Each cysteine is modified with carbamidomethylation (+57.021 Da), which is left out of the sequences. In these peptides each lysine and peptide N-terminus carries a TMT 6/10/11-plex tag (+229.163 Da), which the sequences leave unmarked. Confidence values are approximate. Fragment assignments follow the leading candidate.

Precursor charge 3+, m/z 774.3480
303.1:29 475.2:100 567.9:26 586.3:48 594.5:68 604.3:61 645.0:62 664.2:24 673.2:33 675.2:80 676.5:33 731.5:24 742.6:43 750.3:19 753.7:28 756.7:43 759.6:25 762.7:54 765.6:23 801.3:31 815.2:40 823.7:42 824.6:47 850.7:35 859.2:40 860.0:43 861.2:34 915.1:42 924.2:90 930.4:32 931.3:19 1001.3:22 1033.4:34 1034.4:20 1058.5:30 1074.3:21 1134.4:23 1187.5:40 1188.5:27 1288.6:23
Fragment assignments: 303.1 -> y2, 475.2 -> y4, 604.3 -> y5, 675.2 -> y6, 861.2 -> y8, 1033.4 -> y10, 1134.4 -> y11, 567.9 -> y11++, 824.6 -> y15++, 586.3 -> b4, 801.3 -> b6, 930.4 -> b7, 1058.5 -> b8, 1187.5 -> b9, 1288.6 -> b10, 645.0 -> b10++, 759.6 -> b13++, 823.7 -> b14++, 859.2 -> b15++, 924.2 -> b16++, 1074.3 -> b19++, 664.2 -> b11-H2O++, 750.3 -> b13-H2O++, 673.2 -> b11++ or b5, 931.3 -> b7 isotope, 1034.4 -> y10 isotope, 1188.5 -> b9 isotope
Possible identities:
1. AGEVSQEQETGDGEAEGDQR - 0.99
Elemental formula: C88[13C]4H146N27[15N]O42
Calculated monoisotopic mass: 2320.0254 Da
Precursor error: -1.4 ppm
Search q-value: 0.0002
Order not shown by the fragments: A1-V4, G11-D12, G17-D18

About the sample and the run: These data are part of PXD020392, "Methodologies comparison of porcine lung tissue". The sample is from Sus scrofa domesticus. Lung proteins extracted by boiling in SDS/NP-40 lysis buffer, BCA and in-gel quantitation, TMT 11-plex labelling, peptide fractionation, Orbitrap LC-MS with MS2, SPS-MS3 or RTS-MS3 acquisition. The sample: material: lung tissue; tmt mix: control and hydrogen sulfide inhalation lung samples; fraction: fraction 4. Digestion enzyme: trypsin. Instrument: Orbitrap Fusion Lumos (fragmentation by CID). Fragment tolerance: 0.5 m/z.